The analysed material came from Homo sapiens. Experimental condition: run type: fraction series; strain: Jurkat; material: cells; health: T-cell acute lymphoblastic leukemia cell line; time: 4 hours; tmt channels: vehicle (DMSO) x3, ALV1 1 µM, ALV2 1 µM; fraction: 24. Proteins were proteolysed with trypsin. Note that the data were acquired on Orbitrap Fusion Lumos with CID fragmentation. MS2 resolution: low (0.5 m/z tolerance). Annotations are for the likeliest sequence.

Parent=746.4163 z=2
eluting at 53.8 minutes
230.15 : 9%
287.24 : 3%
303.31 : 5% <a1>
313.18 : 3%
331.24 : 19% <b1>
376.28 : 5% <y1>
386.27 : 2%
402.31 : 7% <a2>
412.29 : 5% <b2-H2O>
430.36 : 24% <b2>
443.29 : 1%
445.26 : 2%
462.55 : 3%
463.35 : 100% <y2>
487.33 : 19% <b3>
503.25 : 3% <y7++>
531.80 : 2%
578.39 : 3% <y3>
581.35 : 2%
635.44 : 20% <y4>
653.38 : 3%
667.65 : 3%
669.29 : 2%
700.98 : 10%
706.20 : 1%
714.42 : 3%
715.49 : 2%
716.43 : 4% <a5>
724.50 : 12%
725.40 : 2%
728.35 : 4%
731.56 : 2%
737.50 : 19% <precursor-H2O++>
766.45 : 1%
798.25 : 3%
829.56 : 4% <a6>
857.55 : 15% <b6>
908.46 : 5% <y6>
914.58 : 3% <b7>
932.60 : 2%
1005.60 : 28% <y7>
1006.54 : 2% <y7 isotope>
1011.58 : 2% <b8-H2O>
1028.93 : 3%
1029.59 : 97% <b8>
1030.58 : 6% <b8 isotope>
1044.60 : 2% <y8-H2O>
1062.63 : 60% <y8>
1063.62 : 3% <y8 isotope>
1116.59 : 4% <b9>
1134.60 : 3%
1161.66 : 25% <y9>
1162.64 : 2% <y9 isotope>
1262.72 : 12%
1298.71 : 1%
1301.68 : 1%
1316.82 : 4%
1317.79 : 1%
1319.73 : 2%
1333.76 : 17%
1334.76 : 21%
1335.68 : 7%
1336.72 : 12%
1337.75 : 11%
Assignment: [+229.1629]-TVGPC[+57.0215]LGDSK[+229.1629]
Confidence in the match: 0.99
Molecular formula: C58[13C]8H112N14[15N]2O20S
Calculated mass: 1490.8169 Da
Bonds covered: 8 of 9
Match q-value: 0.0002
Protein: Telomere-associated protein RIF1 (RIF1, Q5UIP0)
Residues: 1861-1870
Observed mass: 1490.818 Da
Stretches of unproven order: C5-L6